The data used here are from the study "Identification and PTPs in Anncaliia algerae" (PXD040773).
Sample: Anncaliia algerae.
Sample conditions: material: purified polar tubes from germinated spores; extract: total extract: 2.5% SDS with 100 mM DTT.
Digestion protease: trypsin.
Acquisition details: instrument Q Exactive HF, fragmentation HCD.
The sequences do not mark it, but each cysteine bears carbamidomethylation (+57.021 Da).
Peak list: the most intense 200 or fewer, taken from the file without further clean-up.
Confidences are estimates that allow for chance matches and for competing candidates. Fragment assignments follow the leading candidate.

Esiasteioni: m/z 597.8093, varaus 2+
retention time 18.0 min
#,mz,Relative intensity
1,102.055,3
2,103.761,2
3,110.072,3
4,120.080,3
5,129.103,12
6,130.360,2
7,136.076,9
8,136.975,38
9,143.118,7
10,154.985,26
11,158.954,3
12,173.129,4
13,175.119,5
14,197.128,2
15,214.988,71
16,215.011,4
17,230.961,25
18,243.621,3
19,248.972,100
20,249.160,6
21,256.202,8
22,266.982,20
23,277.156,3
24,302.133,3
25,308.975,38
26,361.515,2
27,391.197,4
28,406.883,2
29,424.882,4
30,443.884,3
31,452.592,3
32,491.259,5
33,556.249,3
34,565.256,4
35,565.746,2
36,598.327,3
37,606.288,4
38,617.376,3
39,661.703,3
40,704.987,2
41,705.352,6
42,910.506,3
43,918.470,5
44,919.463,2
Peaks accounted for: y1 175.119; y4 491.259; y5 606.288; y6 705.352; y8 918.470; b2 277.156; b3 391.197; a2 249.160; immonium Y 136.076
Match: LYNVVDSTQR [fairly confident]
PTMs: none; Chemical formula: C51H83N15O18; Monoisotopic mass: 1193.6041 Da; Error: -0.0 ppm; Explained intensity: 10%; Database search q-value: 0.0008; Protein: Chromatin assembly factor 1 subunit A dimerization domain-containing protein (H312_00046, A0A059F513); Taxon: Anncaliia algerae; Residues whose order the peaks leave open: L1-Y2, S7-Q9